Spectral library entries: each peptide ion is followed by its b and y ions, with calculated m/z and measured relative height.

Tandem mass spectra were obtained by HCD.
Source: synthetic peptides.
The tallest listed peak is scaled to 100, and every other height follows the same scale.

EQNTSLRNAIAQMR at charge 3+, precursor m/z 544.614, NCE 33
{687.87, 100} [y12^2]
{505.26, 59} [y4]
{580.32, 52} [y10^2]
{630.85, 46} [y11^2]
{175.12, 24} [y1]
{618.34, 22} [y5]
{536.81, 16} [y9^2]
{480.26, 14} [y8^2]
{803.42, 9} [y7]
{434.22, 8} [y3]
{689.38, 7} [y6]
{306.16, 6} [y2]
{751.90, 5} [y13^2]
{258.11, 5} [b2]
{309.67, 3} [y5^2]
{729.36, 3} [b13^2]

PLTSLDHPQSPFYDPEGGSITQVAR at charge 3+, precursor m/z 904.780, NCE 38
{1114.59, 100} [y11]
{888.49, 83} [y9]
{211.14, 38} [b2]
{1017.53, 37} [y10]
{764.39, 28} [b7]
{574.33, 28} [y5]
{175.12, 26} [y1]
{831.47, 22} [y8]
{627.33, 20} [b6]
{557.80, 14} [y11^2]
{687.41, 13} [y6]
{246.16, 12} [y2]
{774.45, 12} [y7]
{312.19, 10} [b3]
{1076.54, 10} [b10]
{473.28, 10} [y4]
{1229.61, 9} [y12]
{345.22, 9} [y3]
{848.40, 7} [b15^2]
{989.51, 7} [b9]
{399.22, 6} [b4]
{1320.66, 4} [b12]
{1392.68, 4} [y13]
{538.77, 4} [b10^2]
{861.45, 3} [b8]
{495.26, 3} [b9^2]
{1598.75, 3} [b14]
{770.38, 2} [y14^2]
{1636.80, 2} [y15]
{587.30, 2} [b11^2]
{1483.72, 2} [b13]
{615.31, 1} [y12^2]

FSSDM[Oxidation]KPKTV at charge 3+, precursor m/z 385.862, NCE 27
{504.76, 100} [y9^2]
{444.28, 42} [y4]
{461.24, 41} [y8^2]
{360.21, 29} [y6^2]
{219.13, 29} [y2]
{235.11, 28} [b2]
{118.09, 21} [y1]
{417.72, 17} [y7^2]
{572.38, 15} [y5]
{834.44, 14} [y7]
{719.41, 9} [y6]

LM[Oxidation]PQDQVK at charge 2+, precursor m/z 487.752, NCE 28
{714.38, 100} [y6]
{261.13, 34} [b2]
{357.69, 10} [y6^2]
{431.21, 7} [y7^2]
{489.27, 2} [y4]
{374.24, 1} [y3]
{147.11, 1} [y1]
{617.33, 1} [y5]
{861.41, 1} [y7]
{246.18, 1} [y2]
{828.39, 1} [b7]
{729.32, 1} [b6]
{486.24, 1} [b4]
{601.27, 1} [b5]

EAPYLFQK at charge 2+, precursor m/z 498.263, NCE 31
{398.22, 100} [y6^2]
{795.44, 31} [y6]
{698.39, 24} [y5]
{535.32, 23} [y4]
{422.24, 17} [y3]
{147.11, 12} [y1]
{201.09, 8} [b2]
{275.17, 6} [y2]
{433.74, 2} [y7^2]
{721.36, 1} [b6]
{298.14, 1} [b3]

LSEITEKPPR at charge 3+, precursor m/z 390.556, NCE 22
{528.79, 100} [y9^2]
{485.27, 22} [y8^2]
{369.22, 7} [y3]
{420.75, 7} [y7^2]
{201.12, 4} [b2]
{364.21, 4} [y6^2]
{727.41, 3} [y6]
{497.32, 3} [y4]
{626.36, 2} [y5]
{330.17, 1} [b3]
{840.49, 1} [y7]
{185.12, 1} [y3^2]
{272.17, 1} [y2]
{175.12, 1} [y1]
{249.16, 1} [y4^2]
{313.68, 1} [y5^2]
{443.25, 1} [b4]
{544.30, 1} [b5]
{401.22, 1} [b7^2]

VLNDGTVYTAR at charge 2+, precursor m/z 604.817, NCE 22
{996.47, 100} [y9]
{213.16, 55} [b2]
{767.40, 29} [y7]
{510.27, 27} [y4]
{882.43, 26} [y8]
{498.74, 24} [y9^2]
{555.28, 24} [y10^2]
{609.34, 19} [y5]
{442.23, 14} [b4]
{327.20, 12} [b3]
{710.38, 10} [y6]
{347.20, 9} [y3]
{499.25, 8} [b5]
{1109.56, 5} [y10]
{246.16, 4} [y2]
{600.30, 3} [b6]
{699.37, 3} [b7]
{175.12, 2} [y1]
{862.43, 2} [b8]
{963.48, 1} [b9]
{441.72, 1} [y8^2]
{1034.52, 1} [b10]

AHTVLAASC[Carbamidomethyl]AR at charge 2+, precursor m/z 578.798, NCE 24
{209.10, 100} [b2]
{948.49, 99} [y9]
{748.38, 52} [y7]
{635.29, 42} [y6]
{847.45, 41} [y8]
{310.15, 33} [b3]
{564.26, 22} [y5]
{522.30, 20} [b5]
{543.28, 19} [y10^2]
{409.22, 18} [b4]
{493.22, 15} [y4]
{593.34, 13} [b6]
{664.38, 7} [b7]
{175.12, 2} [y1]
{406.19, 2} [y3]
{246.16, 2} [y2]
{751.41, 1} [b8]

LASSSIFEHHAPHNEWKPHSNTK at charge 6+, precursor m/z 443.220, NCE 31
{683.35, 100} [y6]
{607.30, 69} [y15^3]
{342.18, 54} [y6^2]
{561.61, 49} [y14^3]
{185.13, 47} [b2]
{147.11, 44} [y1]
{449.24, 38} [y4]
{737.86, 36} [y12^2]
{553.26, 31} [b15^3]
{620.81, 29} [y10^2]
{586.29, 27} [y5]
{492.24, 26} [y12^3]
{699.33, 25} [y17^3]
{650.31, 22} [y16^3]
{773.38, 21} [y13^2]
{272.16, 21} [b3]
{689.34, 18} [y11^2]
{446.22, 16} [b5]
{499.26, 16} [y8^2]
{248.16, 16} [y2]
{362.20, 15} [y3]
{841.91, 14} [y14^2]
{515.92, 12} [y13^3]
{459.89, 10} [y11^3]
{406.22, 10} [y7^2]
{997.52, 10} [y8]
{690.34, 9} [b18^3]
{510.25, 8} [b14^3]
{811.44, 8} [y7]
{333.18, 6} [y8^3]

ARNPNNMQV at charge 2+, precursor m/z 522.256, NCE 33
{667.33, 100} [b6]
{798.37, 60} [b7]
{334.17, 33} [b6^2]
{553.28, 32} [b5]
{926.43, 22} [b8]
{246.14, 17} [y2]
{342.19, 17} [b3]
{399.69, 15} [b7^2]
{118.09, 10} [y1]
{439.24, 6} [b4]
{463.72, 3} [b8^2]
{377.19, 3} [y3]

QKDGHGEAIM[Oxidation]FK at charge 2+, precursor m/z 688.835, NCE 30
{294.18, 100} [y2]
{811.40, 84} [y7]
{147.11, 74} [y1]
{1120.51, 72} [y10]
{625.34, 62} [y5]
{441.22, 59} [y3]
{560.76, 53} [y10^2]
{503.24, 28} [y9^2]
{1005.48, 26} [y9]
{624.81, 20} [y11^2]
{542.25, 18} [b10^2]
{372.19, 17} [b3]
{615.78, 16} [b11^2]